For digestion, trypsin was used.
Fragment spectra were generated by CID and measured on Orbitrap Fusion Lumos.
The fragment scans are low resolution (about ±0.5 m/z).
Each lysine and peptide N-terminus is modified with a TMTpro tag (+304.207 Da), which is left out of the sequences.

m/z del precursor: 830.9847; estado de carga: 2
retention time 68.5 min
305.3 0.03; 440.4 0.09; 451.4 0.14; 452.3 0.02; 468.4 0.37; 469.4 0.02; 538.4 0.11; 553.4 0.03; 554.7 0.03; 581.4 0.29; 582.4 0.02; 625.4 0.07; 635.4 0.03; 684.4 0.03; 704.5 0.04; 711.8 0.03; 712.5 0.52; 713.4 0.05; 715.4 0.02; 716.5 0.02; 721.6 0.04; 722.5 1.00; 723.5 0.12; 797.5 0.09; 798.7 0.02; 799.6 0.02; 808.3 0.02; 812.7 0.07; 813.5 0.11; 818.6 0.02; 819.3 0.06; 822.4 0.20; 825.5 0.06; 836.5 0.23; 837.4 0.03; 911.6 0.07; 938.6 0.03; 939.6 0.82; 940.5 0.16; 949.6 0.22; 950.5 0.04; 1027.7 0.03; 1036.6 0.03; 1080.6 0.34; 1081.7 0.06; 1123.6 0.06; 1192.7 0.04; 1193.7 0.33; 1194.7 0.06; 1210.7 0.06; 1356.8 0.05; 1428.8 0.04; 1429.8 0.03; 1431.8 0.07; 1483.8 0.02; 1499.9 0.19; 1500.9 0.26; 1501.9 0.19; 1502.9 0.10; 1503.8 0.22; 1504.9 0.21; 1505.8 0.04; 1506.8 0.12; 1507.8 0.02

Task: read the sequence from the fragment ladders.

Since the precursor at m/z 830.9847 has charge 2+, its neutral mass is 1659.955 Da.

Start at 19.018 (water plus a proton) and follow the y series from the C-terminus:
y1 451.4: +432.4 = K(+304.21)
y2 538.4: +87.0 = S
y3 625.4: +87.0 = S
y4 722.5: +97.1 = P
y5 836.5: +114.0 = N
y6 949.6: +113.1 = L/I
y7 1080.6: +131.0 = M
y8 1193.7: +113.1 = L/I
Gap from the last y ion to MH+: 467.3 = Y with the terminal +304.21

b ions, from the N-terminus, starting at a proton (1.007):
b1 468.4: +467.4 = Y with the terminal +304.21
b2 581.4: +113.0 = L/I
b3 712.5: +131.1 = M
b4 825.5: +113.0 = L/I
b5 939.6: +114.1 = N
b6 1036.6: +97.0 = P
b7 1123.6: +87.0 = S
b8 1210.7: +87.1 = S
From the end of the b ladder to the whole peptide (MH+, less water): 432.3 = K(+304.21)

The matching sequence is YIMLNPSSK, which has a calculated mass of 1659.952 Da. The steps do not tell L from I, so the letters chosen there are not shown by the ladders.

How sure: almost certain, 99%
Assigned peaks: a1 at 440.4; y1 at 451.4; y1 M+1 at 452.3; b1 at 468.4; b1 M+1 at 469.4; y2 at 538.4; a2 at 553.4; b2 at 581.4; b2 M+1 at 582.4; y3 at 625.4; a3 at 684.4; y4-H2O at 704.5; b3 at 712.5; b3 M+1 at 713.4; y4 at 722.5; y4 M+1 at 723.5; a4 at 797.5; y5-H2O at 818.6; p-H2O++ at 822.4; b4 at 825.5; y5 at 836.5; y5 M+1 at 837.4; a5 at 911.6; b5 at 939.6; b5 M+1 at 940.5; y6 at 949.6; y6 M+1 at 950.5; b6 at 1036.6; y7 at 1080.6; y7 M+1 at 1081.7; b7 at 1123.6; b8-H2O at 1192.7; y8 at 1193.7; y8 M+1 at 1194.7; b8 at 1210.7